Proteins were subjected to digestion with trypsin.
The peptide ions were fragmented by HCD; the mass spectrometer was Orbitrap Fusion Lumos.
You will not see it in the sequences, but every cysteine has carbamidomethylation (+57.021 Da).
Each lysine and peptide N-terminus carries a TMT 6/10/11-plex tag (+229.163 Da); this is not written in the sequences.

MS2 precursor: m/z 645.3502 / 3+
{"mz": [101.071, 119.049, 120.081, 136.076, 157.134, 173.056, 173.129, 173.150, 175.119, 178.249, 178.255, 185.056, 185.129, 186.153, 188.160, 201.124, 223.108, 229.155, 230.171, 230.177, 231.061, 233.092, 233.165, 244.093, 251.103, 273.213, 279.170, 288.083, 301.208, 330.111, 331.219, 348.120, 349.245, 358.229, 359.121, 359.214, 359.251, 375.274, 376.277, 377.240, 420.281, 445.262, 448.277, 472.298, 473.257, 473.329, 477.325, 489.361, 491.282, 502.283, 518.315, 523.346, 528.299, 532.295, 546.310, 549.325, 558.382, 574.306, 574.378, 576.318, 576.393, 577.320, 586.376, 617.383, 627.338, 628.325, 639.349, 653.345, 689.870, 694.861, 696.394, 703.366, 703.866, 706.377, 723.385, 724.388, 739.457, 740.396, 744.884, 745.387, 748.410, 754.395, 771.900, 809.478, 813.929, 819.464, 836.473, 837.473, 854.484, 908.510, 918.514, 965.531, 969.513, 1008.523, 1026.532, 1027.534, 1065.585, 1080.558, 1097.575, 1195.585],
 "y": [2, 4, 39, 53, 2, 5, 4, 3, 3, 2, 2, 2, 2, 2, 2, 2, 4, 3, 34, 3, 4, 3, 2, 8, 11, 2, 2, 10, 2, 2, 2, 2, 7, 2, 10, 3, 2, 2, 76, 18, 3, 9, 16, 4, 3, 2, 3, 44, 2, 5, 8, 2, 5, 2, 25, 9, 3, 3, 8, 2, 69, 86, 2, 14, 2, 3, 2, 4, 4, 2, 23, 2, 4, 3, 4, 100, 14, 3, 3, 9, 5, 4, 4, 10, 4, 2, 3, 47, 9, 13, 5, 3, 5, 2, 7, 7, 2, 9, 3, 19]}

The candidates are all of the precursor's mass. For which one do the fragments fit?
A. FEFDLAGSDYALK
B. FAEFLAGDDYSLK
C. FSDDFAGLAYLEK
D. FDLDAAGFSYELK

FAEFLAGDDYSLK, labeled B. Ion matches (b and y): 4 for A, 17 for B, 2 for C and 3 for D.

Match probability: 99%
Identified fragments:
  120.081 F immonium
  136.076 Y immonium
  157.134 LA-CO internal
  173.056 GD internal
  173.129 SL-CO internal
  185.129 LA internal
  201.124 SL internal
  223.108 YS-CO internal
  230.171 tag ion
  231.061 DD internal
  233.092 YS-H2O internal
  244.093 AGD internal
  251.103 YS internal
  288.083 GDD internal
  349.245 a1
  359.121 AGDD internal
  359.251 y1-NH3
  376.277 y1
  377.240 b1
  420.281 a2
  448.277 b2
  489.361 y2
  549.325 a3
  558.382 y3-H2O
  576.393 y3
  577.320 b3
  639.349 precursor-H2O+++
  696.394 a4
  706.377 b4-H2O
  724.388 b4
  739.457 y4
  809.478 a5
  819.464 b5-H2O
  836.473 y5-H2O
  837.473 b5
  854.484 y5
  908.510 b6
  965.531 b7
  969.513 y6
  1008.523 y7-H2O
  1026.532 y7
  1027.534 y7 isotope
  1080.558 b8
  1097.575 y8
  1195.585 b9